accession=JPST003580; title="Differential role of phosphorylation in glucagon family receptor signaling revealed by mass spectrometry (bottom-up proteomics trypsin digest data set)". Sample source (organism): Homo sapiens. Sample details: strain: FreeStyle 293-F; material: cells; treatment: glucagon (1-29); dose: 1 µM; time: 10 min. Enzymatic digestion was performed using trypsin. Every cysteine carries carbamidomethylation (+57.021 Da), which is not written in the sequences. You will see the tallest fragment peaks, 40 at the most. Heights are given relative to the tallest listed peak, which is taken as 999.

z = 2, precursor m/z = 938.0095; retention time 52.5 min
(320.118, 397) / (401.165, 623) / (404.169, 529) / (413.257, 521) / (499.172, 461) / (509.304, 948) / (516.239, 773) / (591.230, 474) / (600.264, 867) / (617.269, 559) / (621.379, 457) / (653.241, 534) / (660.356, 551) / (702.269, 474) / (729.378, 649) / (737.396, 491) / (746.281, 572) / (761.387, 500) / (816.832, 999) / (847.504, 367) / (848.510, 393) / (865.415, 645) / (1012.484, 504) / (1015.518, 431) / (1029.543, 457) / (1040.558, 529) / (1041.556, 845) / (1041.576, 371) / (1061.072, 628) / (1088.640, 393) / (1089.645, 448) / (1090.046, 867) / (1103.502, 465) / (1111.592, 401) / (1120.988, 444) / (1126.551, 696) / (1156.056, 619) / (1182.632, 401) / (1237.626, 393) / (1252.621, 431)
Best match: VCQQTGLQIPQLPAPPK [weak]
Peak assignments:
(320.118, 397) (?) / (401.165, 623) (?) / (404.169, 529) (?) / (413.257, 521) (?) / (499.172, 461) (?) / (509.304, 948) (y(5)) / (516.239, 773) (?) / (591.230, 474) (?) / (600.264, 867) (?) / (617.269, 559) (b(5)) / (621.379, 457) (?) / (653.241, 534) (?) / (660.356, 551) (?) / (702.269, 474) (?) / (729.378, 649) (?) / (737.396, 491) (?) / (746.281, 572) (?) / (761.387, 500) (?) / (816.832, 999) (?) / (847.504, 367) (y(8)) / (848.510, 393) (y(8) M+1) / (865.415, 645) (?) / (1012.484, 504) (?) / (1015.518, 431) (?) / (1029.543, 457) (?) / (1040.558, 529) (?) / (1041.556, 845) (?) / (1041.576, 371) (?) / (1061.072, 628) (?) / (1088.640, 393) (y(10)) / (1089.645, 448) (y(10) M+1) / (1090.046, 867) (?) / (1103.502, 465) (?) / (1111.592, 401) (?) / (1120.988, 444) (?) / (1126.551, 696) (?) / (1156.056, 619) (?) / (1182.632, 401) (?) / (1237.626, 393) (?) / (1252.621, 431) (?)